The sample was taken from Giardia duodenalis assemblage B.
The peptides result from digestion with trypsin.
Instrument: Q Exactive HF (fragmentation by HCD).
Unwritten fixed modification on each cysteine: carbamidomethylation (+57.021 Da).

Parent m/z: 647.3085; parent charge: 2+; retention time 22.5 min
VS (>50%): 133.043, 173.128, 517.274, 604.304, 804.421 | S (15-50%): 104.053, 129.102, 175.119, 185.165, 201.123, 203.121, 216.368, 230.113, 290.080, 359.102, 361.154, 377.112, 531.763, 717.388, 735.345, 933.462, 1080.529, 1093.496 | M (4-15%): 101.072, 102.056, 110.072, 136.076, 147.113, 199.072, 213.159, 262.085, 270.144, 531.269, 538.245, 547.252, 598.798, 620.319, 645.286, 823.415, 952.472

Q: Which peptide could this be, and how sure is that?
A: {"SLCESISPSASR": "high"}

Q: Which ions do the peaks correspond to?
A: 102.056 is immonium E; 133.043 is immonium C(cam); 173.128 is a2; 175.119 is y1; 201.123 is b2; 262.085 is internal CE-CO; 290.080 is internal CE; 359.102 is internal CES-H2O; 361.154 is b3; 377.112 is internal CES; 517.274 is y5; 538.245 is y10-H2O²⁺; 547.252 is y10²⁺; 604.304 is y6; 717.388 is y7; 804.421 is y8; 933.462 is y9; 1093.496 is y10

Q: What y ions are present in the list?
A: y1, y5, y6, y7, y8, y9 and y10.

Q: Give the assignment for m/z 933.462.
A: At m/z 933.462 the ion is y9, which denotes the last 9 residues (ESISPSASR), charge 1+.

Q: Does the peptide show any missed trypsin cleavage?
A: Zero missed sites.

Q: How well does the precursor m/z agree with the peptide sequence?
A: With a calculated m/z of 647.3088, the error comes to -0.5 ppm.